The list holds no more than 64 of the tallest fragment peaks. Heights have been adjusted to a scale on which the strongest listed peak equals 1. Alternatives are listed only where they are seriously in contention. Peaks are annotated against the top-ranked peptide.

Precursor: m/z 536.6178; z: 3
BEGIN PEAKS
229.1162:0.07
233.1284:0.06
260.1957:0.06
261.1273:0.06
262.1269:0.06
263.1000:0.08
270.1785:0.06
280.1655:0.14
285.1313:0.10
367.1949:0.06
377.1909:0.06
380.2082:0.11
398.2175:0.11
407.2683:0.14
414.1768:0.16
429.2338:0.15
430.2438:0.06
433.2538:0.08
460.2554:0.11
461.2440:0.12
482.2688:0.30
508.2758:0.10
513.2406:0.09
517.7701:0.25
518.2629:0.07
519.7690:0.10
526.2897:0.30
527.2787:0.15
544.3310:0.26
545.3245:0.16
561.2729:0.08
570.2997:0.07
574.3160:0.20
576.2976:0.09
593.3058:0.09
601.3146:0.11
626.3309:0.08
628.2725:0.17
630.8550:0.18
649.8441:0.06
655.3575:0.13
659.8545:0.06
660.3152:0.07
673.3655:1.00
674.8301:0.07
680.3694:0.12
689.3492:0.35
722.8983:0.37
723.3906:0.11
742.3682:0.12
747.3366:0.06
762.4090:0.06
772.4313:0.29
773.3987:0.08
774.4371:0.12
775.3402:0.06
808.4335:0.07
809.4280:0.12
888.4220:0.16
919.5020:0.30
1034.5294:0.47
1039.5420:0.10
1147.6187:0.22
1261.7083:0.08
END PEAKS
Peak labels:
y8	1034.5294
y12(2+)	722.8983
y12(3+)	482.2688
y8(2+)	517.7701
y9	1147.6187
b5	574.3160
y10(2+)	630.8550
y3	407.2683
b4	461.2440
LHF internal	398.2175
b11(2+)	674.8301
a2	233.1284
y6-17(2+)	367.1949
b2	261.1273
y2	260.1957
Suggested sequence: YPSLLHFVEDFLK (confidence 99%)
Molecular formula: C79H114N16O20
Error: -4.9 ppm
Backbone bonds with an ion: 7 of 12
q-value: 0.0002

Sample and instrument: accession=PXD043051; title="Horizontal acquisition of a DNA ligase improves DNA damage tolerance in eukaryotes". Sample species: Adineta vaga. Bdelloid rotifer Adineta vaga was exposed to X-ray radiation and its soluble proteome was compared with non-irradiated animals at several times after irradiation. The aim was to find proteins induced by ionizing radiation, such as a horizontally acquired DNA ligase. Sample details: material: whole animal soluble protein extract. Proteolysis: trypsin. Run on timsTOF Pro.